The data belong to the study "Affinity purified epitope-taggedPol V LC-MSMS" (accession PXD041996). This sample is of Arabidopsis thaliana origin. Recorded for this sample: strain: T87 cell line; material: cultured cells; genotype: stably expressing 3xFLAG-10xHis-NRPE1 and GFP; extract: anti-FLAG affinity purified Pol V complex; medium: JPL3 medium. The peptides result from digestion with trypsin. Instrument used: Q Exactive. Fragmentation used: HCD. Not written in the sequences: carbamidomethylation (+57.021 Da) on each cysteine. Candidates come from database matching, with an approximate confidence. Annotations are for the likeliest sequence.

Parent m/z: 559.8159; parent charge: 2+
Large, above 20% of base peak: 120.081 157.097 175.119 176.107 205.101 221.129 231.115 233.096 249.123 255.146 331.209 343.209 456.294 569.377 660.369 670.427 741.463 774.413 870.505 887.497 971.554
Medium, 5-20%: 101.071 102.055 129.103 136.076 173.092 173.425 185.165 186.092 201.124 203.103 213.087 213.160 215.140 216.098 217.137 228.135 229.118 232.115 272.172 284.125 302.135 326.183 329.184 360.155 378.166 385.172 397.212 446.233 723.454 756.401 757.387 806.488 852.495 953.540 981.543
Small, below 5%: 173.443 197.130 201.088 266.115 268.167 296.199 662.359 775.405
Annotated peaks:
mz,ion
175.119,y1 +R
272.172,y2 +P
343.209,y3 +A
456.294,y4 +I
569.377,y5 +L
670.427,y6 +T
741.463,y7 +A
870.505,y8 +E
971.554,y9 +T
249.123,b2 +FT
378.166,b3 +E
255.146,y2-NH3
326.183,y3-NH3
723.454,y7-H2O
852.495,y8-H2O
953.540,y9-H2O
231.115,b2-H2O
360.155,b3-H2O
221.129,a2
173.092,internal AT
197.130,internal TL-H2O
201.088,internal EA
215.140,internal TL
284.125,internal TEA-H2O
302.135,internal TEA
102.055,immonium E
120.081,immonium F
Likeliest peptide: FTEATLIAPR, 99%
Modified residues: none; Molecular formula: C51H83N13O15; Theoretical neutral mass: 1117.6132 Da; Precursor mass error: +3.7 ppm; Residues whose order the peaks leave open: none